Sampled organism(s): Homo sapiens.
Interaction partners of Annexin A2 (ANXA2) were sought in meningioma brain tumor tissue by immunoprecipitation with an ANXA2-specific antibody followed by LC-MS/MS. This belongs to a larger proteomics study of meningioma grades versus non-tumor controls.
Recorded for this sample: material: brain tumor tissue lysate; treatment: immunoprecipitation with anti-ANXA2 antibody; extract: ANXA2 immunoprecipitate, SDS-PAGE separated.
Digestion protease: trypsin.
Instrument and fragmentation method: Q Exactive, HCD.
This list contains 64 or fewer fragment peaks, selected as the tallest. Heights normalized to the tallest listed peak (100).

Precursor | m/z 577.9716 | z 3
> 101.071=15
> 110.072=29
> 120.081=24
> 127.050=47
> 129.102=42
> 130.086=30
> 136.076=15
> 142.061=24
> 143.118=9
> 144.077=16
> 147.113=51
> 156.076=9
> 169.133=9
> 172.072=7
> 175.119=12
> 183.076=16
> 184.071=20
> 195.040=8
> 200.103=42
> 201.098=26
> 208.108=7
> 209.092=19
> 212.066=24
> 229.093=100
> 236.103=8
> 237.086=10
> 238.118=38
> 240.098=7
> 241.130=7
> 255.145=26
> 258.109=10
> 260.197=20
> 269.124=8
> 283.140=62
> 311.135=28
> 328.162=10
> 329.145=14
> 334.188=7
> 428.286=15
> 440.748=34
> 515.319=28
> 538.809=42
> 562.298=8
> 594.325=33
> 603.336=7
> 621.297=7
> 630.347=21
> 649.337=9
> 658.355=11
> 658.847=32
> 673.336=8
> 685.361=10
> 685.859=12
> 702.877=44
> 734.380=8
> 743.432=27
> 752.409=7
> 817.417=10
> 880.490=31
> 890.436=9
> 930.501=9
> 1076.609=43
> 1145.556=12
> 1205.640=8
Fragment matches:
101.071 imm(Q)
110.072 imm(H)
129.102 y1-H2O+
130.086 y1-NH3+
144.077 a1+
147.113 y1+
172.072 b1+
200.103 internal-AQ
201.098 a2+
212.066 b2-NH3+
229.093 b2+
240.098 internal-QE-H2O
258.109 internal-QE
260.197 y2+
311.135 b3-NH3+
328.162 b3+
329.145 internal-AQE
334.188 internal-PVH
428.286 y4+
440.748 y8++
515.319 y5+
538.809 y10++
562.298 internal-PVHLD
594.325 y11-H2O++
630.347 y6+
658.355 y12-H2O++
658.847 y12-NH3++
702.877 y13++
743.432 y7+
752.409 y14++
880.490 y8+
1076.609 y10+
Top candidate: [+57.0215]-NGVAQEPVHLDSPAIK
Certainty: likely
Precursor neutral mass: 1730.893 Da